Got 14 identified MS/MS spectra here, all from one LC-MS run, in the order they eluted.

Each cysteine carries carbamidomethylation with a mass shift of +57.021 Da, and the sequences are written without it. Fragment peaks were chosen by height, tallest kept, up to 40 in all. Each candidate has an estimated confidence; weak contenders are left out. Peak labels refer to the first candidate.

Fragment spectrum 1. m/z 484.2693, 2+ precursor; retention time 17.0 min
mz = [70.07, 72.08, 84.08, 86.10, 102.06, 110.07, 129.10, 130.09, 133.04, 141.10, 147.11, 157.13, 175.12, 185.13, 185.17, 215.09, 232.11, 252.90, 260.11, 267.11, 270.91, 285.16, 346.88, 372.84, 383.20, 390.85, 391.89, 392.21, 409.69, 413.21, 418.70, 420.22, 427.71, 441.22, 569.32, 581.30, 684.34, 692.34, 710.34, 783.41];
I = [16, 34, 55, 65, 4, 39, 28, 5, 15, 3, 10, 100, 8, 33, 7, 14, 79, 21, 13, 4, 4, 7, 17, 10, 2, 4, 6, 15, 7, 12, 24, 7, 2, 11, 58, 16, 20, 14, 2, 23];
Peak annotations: y1+ = 147.11; y4+ = 569.32; y4++ = 285.16; y5+ = 684.34; y6+ = 783.41; y6++ = 392.21; b2+ = 185.13; y1-H2O+ = 129.10; y1-NH3+ = 130.09; y6-H2O++ = 383.20; a2+ = 157.13; imm. V = 72.08; imm. K-NH3 = 84.08; imm. L/I = 86.10; imm. E = 102.06; imm. H = 110.07
Call: AIVDHREK
Confidence: 0.95
Other possibilities: -
Formula: C41H70N14O13
Monoisotopic mass: 966.5247 Da
Residues whose order the peaks leave open: A1-I2, H5-E7

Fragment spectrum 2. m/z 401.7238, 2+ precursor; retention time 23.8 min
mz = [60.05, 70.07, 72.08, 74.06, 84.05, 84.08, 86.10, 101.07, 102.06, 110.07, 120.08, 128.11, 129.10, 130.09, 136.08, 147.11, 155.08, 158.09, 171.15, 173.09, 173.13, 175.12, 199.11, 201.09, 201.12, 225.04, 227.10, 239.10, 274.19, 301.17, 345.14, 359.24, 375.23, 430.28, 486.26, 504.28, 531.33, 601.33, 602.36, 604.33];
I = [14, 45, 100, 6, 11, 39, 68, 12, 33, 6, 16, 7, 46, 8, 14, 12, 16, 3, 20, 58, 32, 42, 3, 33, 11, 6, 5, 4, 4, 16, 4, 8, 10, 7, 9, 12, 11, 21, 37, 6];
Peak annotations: y1+ = 175.12; y3+ = 359.24; y4+ = 430.28; y5+ = 531.33; y6+ = 602.36; b2+ = 201.09; y1-NH3+ = 158.09; a2+ = 173.09; imm. T = 74.06; imm. E-H2O = 84.05; imm. L/I = 86.10; imm. E = 102.06
Call: AEATALAR
Confidence: 0.99
Other possibilities: -
Formula: C33H59N11O12
Monoisotopic mass: 801.4345 Da
Residues whose order the peaks leave open: A1-E2, L6-A7

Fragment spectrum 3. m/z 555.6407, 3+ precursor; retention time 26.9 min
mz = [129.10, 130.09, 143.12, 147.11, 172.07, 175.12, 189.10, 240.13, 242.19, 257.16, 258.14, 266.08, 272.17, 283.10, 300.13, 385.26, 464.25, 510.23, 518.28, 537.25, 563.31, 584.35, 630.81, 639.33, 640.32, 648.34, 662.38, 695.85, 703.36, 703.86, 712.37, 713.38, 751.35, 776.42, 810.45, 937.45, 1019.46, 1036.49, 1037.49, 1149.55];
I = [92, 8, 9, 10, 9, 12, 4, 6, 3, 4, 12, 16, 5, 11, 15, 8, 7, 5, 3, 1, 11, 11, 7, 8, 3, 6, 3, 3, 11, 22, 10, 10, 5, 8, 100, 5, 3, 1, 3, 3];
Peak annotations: y1+ = 147.11; y10++ = 648.34; y11++ = 712.37; y12++ = 776.42; b2+ = 242.19; b10++ = 639.33; y1-H2O+ = 129.10; y1-NH3+ = 130.09; y2-H2O+ = 257.16; y2-NH3+ = 258.14; y11-H2O++ = 703.36; y11-NH3++ = 703.86; b10-NH3++ = 630.81
Call: IKQLEHERNELQK
Confidence: 0.90
Other possibilities: -
Formula: C71H121N23O23
Monoisotopic mass: 1663.9006 Da
Residues whose order the peaks leave open: L4-E10, L11-Q12

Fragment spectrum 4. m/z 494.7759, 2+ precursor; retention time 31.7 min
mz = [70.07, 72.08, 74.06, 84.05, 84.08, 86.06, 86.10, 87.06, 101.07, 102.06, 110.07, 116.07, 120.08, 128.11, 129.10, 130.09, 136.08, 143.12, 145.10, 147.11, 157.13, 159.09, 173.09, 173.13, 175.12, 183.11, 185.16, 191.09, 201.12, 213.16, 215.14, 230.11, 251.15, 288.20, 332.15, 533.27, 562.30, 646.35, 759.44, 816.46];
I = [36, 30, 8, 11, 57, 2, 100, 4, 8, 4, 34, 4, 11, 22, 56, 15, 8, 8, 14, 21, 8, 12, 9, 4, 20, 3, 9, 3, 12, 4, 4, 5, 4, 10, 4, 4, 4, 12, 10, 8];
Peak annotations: y1+ = 175.12; y4+ = 533.27; y5+ = 646.35; y6+ = 759.44; y7+ = 816.46; b2+ = 173.09; b3+ = 230.11; a1+ = 74.06; a2+ = 145.10; imm. E-H2O = 84.05; imm. L/I = 86.10; imm. Q = 101.07; imm. E = 102.06
Call: TAGIIQETR
Confidence: 0.99
Other possibilities: -
Formula: C41H73N13O15
Monoisotopic mass: 987.5349 Da
Species: Arabidopsis thaliana
Residues whose order the peaks leave open: T1-A2, Q6-T8

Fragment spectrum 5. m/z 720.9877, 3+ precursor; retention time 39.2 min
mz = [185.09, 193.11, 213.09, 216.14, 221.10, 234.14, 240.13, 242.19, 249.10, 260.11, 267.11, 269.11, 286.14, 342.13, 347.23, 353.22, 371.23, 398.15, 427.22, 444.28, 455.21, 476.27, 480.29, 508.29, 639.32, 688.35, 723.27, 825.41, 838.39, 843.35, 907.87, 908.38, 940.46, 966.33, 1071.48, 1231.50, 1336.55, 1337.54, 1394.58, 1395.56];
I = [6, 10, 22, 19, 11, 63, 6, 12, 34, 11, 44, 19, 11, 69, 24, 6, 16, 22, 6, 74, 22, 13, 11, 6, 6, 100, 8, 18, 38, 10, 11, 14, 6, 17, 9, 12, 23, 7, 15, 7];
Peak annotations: y2+ = 234.14; y3+ = 347.23; y4+ = 476.27; y6+ = 688.35; y7+ = 825.41; y9+ = 1071.48; y10+ = 1231.50; y11+ = 1394.58; b2+ = 242.19; b3+ = 371.23; b4+ = 508.29; b5+ = 639.32; b10+ = 1336.55; b13++ = 843.35; b14++ = 907.87; y2-H2O+ = 216.14; b3-H2O+ = 353.22; a4+ = 480.29; int. PD-CO = 185.09; int. PD = 213.09; int. EH-H2O = 249.10; int. MQ = 260.11; int. EH = 267.11; int. HM = 269.11; int. PDE = 342.13; int. EHM = 398.15; int. PDEI = 455.21
Call: LKEHMQYCMDHPDEISK
Confidence: 0.99
Other possibilities: -
Formula: C91H141N25O30S3
Monoisotopic mass: 2159.9438 Da
Residues whose order the peaks leave open: L1-K2, M9-D10, P12-D13, S16-K17

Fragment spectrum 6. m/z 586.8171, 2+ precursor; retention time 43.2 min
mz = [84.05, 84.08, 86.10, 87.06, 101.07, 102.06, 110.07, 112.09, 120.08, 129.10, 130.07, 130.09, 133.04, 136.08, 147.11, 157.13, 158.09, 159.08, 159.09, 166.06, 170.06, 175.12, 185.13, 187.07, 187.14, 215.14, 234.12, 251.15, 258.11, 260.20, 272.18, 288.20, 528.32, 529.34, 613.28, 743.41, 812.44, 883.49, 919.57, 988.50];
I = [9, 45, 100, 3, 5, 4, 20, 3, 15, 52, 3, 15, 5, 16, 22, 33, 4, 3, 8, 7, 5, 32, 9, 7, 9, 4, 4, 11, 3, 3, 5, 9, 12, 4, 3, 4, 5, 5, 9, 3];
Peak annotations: y1+ = 147.11; y2+ = 260.20; y9+ = 988.50; b2+ = 185.13; y1-H2O+ = 129.10; y1-NH3+ = 130.09; a2+ = 157.13; imm. E-H2O = 84.05; imm. K-NH3 = 84.08; imm. L/I = 86.10; imm. N = 87.06; imm. E = 102.06
Call: ALSGNLENNLK
Confidence: 0.90
Other possibilities: -
Formula: C49H85N15O18
Monoisotopic mass: 1171.6197 Da
Residues whose order the peaks leave open: A1-L2, S3-N9

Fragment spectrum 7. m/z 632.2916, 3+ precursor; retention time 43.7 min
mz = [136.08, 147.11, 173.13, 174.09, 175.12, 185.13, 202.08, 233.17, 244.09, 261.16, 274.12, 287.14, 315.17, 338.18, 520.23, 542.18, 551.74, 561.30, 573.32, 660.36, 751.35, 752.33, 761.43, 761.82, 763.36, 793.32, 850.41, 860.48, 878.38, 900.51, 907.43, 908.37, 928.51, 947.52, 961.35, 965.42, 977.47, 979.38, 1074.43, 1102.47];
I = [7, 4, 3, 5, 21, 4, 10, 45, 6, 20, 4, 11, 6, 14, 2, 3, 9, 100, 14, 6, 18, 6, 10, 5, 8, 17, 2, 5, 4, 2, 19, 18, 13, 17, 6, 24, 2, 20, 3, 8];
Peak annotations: y1+ = 175.12; y5+ = 561.30; y7+ = 763.36; y8+ = 878.38; y9+ = 965.42; y10+ = 1102.47; y10++ = 551.74; b2+ = 261.16; a2+ = 233.17; int. IC = 274.12
Call: FLICASTHSDSDPSTTR
Confidence: 0.90
Other possibilities: -
Formula: C78H123N23O30S
Monoisotopic mass: 1893.8527 Da
Residues whose order the peaks leave open: F1-L2, I3-T7, S11-D12, P13-T16
Apparently also in the isolation window: NSLSVTSPESIK (2+), giving y1+ = 147.11; b2+ = 202.08; b3+ = 315.17; y5+ = 573.32; y6+ = 660.36; y8+ = 860.48

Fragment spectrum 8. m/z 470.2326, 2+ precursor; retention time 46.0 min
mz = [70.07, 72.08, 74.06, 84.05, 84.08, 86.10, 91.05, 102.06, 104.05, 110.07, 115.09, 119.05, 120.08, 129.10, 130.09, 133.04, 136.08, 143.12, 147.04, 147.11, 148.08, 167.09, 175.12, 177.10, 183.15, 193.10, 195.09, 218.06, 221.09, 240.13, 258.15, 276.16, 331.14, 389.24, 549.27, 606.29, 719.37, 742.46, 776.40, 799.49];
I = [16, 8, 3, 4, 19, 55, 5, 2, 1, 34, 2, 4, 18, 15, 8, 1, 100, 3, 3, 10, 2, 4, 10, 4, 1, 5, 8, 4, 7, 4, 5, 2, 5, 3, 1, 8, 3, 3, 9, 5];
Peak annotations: y1+ = 147.11; y2+ = 276.16; y3+ = 389.24; y4+ = 549.27; y5+ = 606.29; y6+ = 719.37; y7+ = 776.40; b2+ = 221.09; y1-H2O+ = 129.10; y1-NH3+ = 130.09; y2-H2O+ = 258.15; a2+ = 193.10; int. GC = 218.06; int. LGC = 331.14; imm. E-H2O = 84.05; imm. K-NH3 = 84.08; imm. L/I = 86.10; imm. E = 102.06; imm. C(cam) = 133.04; imm. Y = 136.08
Call: YGLGCLEK
Confidence: 0.99
Other possibilities: -
Formula: C41H66N10O13S
Monoisotopic mass: 938.4532 Da
Residues whose order the peaks leave open: none

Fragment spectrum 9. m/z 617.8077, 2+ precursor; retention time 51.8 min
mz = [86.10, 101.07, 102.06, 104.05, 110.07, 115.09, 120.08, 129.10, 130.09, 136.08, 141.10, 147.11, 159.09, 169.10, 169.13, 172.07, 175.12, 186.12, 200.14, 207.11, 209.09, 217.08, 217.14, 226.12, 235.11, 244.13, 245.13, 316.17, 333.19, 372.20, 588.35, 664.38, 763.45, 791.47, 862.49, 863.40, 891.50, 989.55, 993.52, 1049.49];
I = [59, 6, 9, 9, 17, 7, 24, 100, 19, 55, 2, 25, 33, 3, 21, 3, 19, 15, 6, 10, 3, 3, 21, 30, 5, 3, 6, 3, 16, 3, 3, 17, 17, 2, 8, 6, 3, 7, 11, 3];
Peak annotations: y1+ = 147.11; y2+ = 333.19; y5+ = 588.35; y7+ = 863.40; y8+ = 1049.49; b2+ = 186.12; b3+ = 372.20; y1-H2O+ = 129.10; y1-NH3+ = 130.09; y2-NH3+ = 316.17; b2-NH3+ = 169.10; imm. W = 159.09
Call: GKWCDVGVWK
Confidence: 0.99
Other possibilities: -
Formula: C57H83N15O14S
Monoisotopic mass: 1233.5965 Da
Residues whose order the peaks leave open: G1-K2, C4-D5, V6-V8

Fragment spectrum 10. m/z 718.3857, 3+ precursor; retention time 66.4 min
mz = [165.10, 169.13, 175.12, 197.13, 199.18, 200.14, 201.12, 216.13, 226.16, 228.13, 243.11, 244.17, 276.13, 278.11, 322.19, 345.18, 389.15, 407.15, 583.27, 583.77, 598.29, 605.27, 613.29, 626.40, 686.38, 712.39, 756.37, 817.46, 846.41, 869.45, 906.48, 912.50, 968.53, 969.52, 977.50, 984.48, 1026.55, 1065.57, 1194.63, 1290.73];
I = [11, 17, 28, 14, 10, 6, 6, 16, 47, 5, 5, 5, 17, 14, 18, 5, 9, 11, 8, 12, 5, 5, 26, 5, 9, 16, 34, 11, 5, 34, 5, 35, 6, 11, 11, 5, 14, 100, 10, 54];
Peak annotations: y1+ = 175.12; y2+ = 322.19; y4+ = 598.29; y6+ = 756.37; y7+ = 869.45; y8+ = 968.53; y9+ = 1065.57; y11+ = 1290.73; y16++ = 969.52; b2+ = 216.13; b3+ = 345.18; b7-NH3+ = 846.41; precursor-H2O+++ = 712.39; int. PV-CO = 169.13; int. PV = 197.13; int. NI-CO = 200.14; int. LS = 201.12; int. PK = 226.16; int. NI = 228.13; int. YN = 278.11; int. EYN-H2O = 389.15; int. EYN = 407.15
Call: SKEYNIQPKPVLSAFEFR
Confidence: 0.99
Other possibilities: -
Formula: C100H153N25O28
Monoisotopic mass: 2152.1317 Da
Residues whose order the peaks leave open: S1-K2, Y4-Q7, P8-K9, S13-A14, F15-E16

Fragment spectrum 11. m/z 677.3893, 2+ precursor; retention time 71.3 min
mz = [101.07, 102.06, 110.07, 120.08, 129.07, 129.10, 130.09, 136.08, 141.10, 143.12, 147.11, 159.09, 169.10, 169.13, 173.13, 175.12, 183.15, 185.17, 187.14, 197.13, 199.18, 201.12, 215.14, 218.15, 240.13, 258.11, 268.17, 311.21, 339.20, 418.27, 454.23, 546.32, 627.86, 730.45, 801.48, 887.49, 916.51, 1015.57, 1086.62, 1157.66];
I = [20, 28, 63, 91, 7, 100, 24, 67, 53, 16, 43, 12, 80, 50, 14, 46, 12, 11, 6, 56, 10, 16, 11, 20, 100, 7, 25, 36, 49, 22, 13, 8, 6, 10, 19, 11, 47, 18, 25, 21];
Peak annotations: y1+ = 147.11; y2+ = 218.15; y4+ = 418.27; y5+ = 546.32; y7+ = 730.45; y8+ = 801.48; y9+ = 916.51; y10+ = 1015.57; y11+ = 1086.62; y12+ = 1157.66; y13++ = 627.86; b2+ = 197.13; b3+ = 268.17; b4+ = 339.20; y1-H2O+ = 129.10; y1-NH3+ = 130.09; y2-NH3+ = 201.12; a2+ = 169.13; a4+ = 311.21; int. PAA = 240.13; int. PAAVD = 454.23; imm. Q = 101.07
Call: VPAAVDAALQSIAK
Confidence: 0.99
Other possibilities: -
Formula: C60H104N16O19
Monoisotopic mass: 1352.7664 Da
Residues whose order the peaks leave open: A8-L9, S11-I12

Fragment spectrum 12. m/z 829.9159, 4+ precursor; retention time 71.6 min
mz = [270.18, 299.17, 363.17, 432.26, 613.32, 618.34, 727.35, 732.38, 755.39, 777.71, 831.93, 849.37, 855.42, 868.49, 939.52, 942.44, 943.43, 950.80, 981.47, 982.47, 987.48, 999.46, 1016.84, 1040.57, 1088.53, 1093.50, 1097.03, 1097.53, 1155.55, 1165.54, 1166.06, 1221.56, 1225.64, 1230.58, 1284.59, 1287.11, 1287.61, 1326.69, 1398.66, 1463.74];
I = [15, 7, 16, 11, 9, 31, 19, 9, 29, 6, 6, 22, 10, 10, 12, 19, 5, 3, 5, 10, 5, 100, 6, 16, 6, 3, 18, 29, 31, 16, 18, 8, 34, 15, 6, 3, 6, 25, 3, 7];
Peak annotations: y4+ = 432.26; y5+ = 618.34; y6+ = 755.39; y7+ = 868.49; y8+ = 939.52; y9+ = 1040.57; y11+ = 1225.64; y11++ = 613.32; y12+ = 1326.69; y13+ = 1463.74; y13++ = 732.38; y21++ = 1097.03; y22++ = 1165.54; b3+ = 270.18; y21-NH3++ = 1088.53; y23-NH3++ = 1221.56; b19-NH3++ = 987.48; int. VAQ = 299.17; int. AQY = 363.17; y21++ iso1 = 1097.53
Call: VAVAQYLIEHGGDVNATDHTGQTALHWSAVR
Confidence: 0.90
Other possibilities: -
Formula: C145H222N44O46
Monoisotopic mass: 3315.6385 Da
Residues whose order the peaks leave open: V1-V3, A4-E9, G11-D18, G21-Q22, S28-R31

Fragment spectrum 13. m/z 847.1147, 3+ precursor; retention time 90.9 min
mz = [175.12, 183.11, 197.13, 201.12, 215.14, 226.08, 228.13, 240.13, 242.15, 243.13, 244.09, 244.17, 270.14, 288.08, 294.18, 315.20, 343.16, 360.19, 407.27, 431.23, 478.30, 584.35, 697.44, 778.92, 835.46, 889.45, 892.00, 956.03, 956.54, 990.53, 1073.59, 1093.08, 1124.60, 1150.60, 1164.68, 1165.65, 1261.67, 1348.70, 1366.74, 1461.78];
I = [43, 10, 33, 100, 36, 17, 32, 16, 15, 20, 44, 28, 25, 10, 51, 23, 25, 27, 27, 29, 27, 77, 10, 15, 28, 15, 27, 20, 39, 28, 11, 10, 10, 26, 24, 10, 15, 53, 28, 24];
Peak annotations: y2+ = 294.18; y3+ = 407.27; y4+ = 478.30; y9+ = 1124.60; y11+ = 1366.74; b2+ = 201.12; b2-H2O+ = 183.11; b3-H2O+ = 270.14; int. DDG = 288.08
Call: SISSSVVDDGLINKEEFQLALFK
Confidence: 0.90
Other possibilities: -
Formula: C114H183N27O38
Monoisotopic mass: 2538.3217 Da
Residues whose order the peaks leave open: S1-I2, S3-I12, N13-K14, E15-L19, F22-K23

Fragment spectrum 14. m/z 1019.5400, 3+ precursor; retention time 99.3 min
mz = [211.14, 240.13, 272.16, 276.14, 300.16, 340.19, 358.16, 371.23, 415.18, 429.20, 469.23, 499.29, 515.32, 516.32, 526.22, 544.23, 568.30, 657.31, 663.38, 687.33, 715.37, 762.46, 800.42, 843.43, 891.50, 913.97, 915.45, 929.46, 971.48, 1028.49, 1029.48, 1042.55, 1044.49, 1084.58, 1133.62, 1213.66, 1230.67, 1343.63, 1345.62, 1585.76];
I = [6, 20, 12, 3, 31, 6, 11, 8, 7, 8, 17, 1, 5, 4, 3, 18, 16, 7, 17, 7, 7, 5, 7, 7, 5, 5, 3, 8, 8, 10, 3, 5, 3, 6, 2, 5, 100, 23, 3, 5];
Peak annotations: y4+ = 516.32; y5+ = 663.38; y6+ = 762.46; y7+ = 891.50; y9+ = 1133.62; y10+ = 1230.67; b3+ = 300.16; b4+ = 429.20; b5+ = 544.23; b6+ = 657.31; b9+ = 1028.49; b12+ = 1343.63; b14+ = 1585.76; b16++ = 913.97; y3-NH3+ = 371.23; y4-NH3+ = 499.29; b5-H2O+ = 526.22; a3+ = 272.16; int. IP = 211.14; int. FQ = 276.14; int. PIE = 340.19; int. LED = 358.16; int. GLED = 415.18; int. PIEE = 469.23; int. PIEEV = 568.30; int. PIEEVF = 715.37
Call: (ac)-SGLEDIKNETVDLEKIPIEEVFQQLK
Confidence: 0.99
Other possibilities: -
Formula: C136H222N32O47
Monoisotopic mass: 3055.5965 Da
Species: Arabidopsis thaliana
Residues whose order the peaks leave open: S1-L3, K7-E9, T10-D12, L13-E14, K15-I16, I18-E19, Q23-K26

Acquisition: Source species: Arabidopsis thaliana. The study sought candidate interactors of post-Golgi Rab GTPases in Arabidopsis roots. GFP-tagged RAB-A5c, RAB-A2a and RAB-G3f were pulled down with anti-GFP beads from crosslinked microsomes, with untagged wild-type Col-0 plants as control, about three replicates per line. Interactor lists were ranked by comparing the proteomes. Sample conditions: strain: Col-0; material: roots; treatment: naphthyl acetic acid; dose: 5 µM; time: 3 days after treatment (17 days growth); medium: 0.3x Murashige and Skoog, 1% sucrose, liquid; extract: anti-GFP co-immunoprecipitation of crosslinked microsomes. The proteins were cleaved with trypsin. Mass spectrometer used: Q Exactive.